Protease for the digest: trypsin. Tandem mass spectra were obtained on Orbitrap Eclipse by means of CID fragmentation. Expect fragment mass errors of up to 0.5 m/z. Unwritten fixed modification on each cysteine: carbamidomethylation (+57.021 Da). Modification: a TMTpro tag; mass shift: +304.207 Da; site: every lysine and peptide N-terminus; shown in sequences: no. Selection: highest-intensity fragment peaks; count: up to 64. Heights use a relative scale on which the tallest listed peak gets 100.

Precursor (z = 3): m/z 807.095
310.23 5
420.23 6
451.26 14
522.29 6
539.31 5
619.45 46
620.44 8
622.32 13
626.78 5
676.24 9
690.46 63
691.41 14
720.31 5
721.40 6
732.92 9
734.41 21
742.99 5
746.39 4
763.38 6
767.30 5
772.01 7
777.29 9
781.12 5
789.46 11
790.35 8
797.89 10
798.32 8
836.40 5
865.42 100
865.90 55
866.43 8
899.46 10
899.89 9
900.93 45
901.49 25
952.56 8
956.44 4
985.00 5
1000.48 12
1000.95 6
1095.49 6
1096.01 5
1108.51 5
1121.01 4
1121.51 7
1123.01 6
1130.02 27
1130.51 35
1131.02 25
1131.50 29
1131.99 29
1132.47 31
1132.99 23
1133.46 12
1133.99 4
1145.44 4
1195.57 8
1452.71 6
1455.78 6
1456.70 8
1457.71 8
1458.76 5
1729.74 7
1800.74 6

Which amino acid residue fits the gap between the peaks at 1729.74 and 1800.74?
With a residue mass of 71.04, alanine (A) matches the gap of 71.00.

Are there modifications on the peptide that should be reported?
No, none to report.

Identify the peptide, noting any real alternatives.
- DSDRLGEFSGVFDAPAK, 99%

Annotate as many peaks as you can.
310.23 -> y3(2+); 420.23 -> b1; 451.26 -> y1; 522.29 -> y2; 539.31 -> b7(2+); 619.45 -> y3; 620.44 -> y3+i; 622.32 -> b3; 676.24 -> b10-18(2+) or b10-17(2+); 690.46 -> y4; 691.41 -> y4+i; 734.41 -> b11(2+); 865.42 -> b13(2+); 899.46 -> y14(2+); 900.93 -> b14(2+); 952.56 -> y6; 985.00 -> b16(2+); 1000.48 -> y16(2+); 1108.51 -> y8; 1195.57 -> y9; 1729.74 -> b13; 1800.74 -> b14